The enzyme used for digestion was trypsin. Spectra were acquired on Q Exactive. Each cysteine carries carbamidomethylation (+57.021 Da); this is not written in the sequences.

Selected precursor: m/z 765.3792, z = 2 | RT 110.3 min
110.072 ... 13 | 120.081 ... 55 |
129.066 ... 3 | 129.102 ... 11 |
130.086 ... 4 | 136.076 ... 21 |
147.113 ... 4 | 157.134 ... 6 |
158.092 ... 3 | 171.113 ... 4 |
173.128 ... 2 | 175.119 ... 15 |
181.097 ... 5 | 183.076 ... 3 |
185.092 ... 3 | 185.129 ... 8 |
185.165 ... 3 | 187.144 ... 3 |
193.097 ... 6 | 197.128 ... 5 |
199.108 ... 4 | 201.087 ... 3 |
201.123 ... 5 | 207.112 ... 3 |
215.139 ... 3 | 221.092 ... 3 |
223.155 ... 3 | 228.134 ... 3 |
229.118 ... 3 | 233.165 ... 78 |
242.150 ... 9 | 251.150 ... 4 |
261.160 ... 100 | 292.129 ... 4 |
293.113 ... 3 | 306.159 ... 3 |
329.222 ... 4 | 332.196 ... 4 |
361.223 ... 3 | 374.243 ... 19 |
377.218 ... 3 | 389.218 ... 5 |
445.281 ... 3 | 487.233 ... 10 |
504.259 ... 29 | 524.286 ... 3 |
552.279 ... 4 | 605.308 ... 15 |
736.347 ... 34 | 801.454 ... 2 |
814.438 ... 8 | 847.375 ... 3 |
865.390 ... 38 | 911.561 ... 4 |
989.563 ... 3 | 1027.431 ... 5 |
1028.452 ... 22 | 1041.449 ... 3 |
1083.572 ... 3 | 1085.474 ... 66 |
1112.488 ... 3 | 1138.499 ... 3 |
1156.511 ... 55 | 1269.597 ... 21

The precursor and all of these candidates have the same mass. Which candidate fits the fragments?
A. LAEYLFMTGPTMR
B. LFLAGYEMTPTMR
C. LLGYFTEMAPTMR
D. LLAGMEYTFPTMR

Result: B, LFLAGYEMTPTMR.

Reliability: 99%
Peak identities: y1 +R at 175.119, y2 +M at 306.159, y4 +PT at 504.259, y5 +T at 605.308, y6 +M at 736.347, y7 +E at 865.390, y8 +Y at 1028.452, y9 +G at 1085.474, y10 +A at 1156.511, y11 +L at 1269.597, b2 +LF at 261.160, b3 +L at 374.243, b4 +A at 445.281, y1-17 at 158.092, y4-17 at 487.233, y7-18 at 847.375, y10-18 at 1138.499, a2 at 233.165, int(AG) at 129.066, int(LA-28) at 157.134, int(TP-28) at 171.113, int(TP-18) at 181.097, int(LA) at 185.129, int(GY-28) at 193.097, int(TP) at 199.108, int(GY) at 221.092, int(LAG) at 242.150, int(AGY) at 292.129, int(YE) at 293.113, int(FLA) at 332.196, int(FLAG) at 389.218, F immonium at 120.081, Y immonium at 136.076